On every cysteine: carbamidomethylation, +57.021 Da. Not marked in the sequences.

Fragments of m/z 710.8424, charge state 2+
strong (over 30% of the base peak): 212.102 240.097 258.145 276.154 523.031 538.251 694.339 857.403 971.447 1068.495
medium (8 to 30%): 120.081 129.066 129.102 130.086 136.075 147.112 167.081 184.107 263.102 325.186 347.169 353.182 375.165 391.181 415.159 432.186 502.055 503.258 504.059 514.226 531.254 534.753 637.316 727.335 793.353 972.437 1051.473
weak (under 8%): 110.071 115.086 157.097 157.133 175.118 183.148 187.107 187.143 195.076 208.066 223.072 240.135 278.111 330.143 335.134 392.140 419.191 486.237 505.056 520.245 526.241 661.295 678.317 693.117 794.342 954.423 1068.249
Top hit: [Gln->pyro-Glu]-QQLPNYGVFDEK (secure)
PTMs: cyclisation to pyroglutamate on the N-terminus | Error: +2.3 ppm | Backbone bonds with an ion: 10 of 11 | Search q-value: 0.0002 | Order not shown by the fragments: Q1-Q2
Peak annotations: imm F = 120.081 | y1-H2O = 129.102 | y1-NH3 = 130.086 | imm Y = 136.075 | y1 = 147.112 | internal GV = 157.097 | a2 = 212.102 | b2-NH3 = 223.072 | b2 = 240.097 | y2-H2O = 258.145 | internal FD = 263.102 | y2 = 276.154 | internal NY = 278.111 | a3 = 325.186 | internal NYG = 335.134 | b3 = 353.182 | internal PNY = 375.165 | y3 = 391.181 | internal GVFD = 419.191 | internal PNYG = 432.186 | y4-H2O = 520.245 | y9-NH3²⁺ = 526.241 | internal PNYGV = 531.254 | y9²⁺ = 534.753 | y4 = 538.251 | y5 = 637.316 | y6 = 694.339 | b6 = 727.335 | y7 = 857.403 | y8-NH3 = 954.423 | y8 = 971.447 | y9-NH3 = 1051.473 | y9 = 1068.495

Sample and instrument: The sample was digested using trypsin. Recorded with HCD fragmentation (instrument: Q Exactive).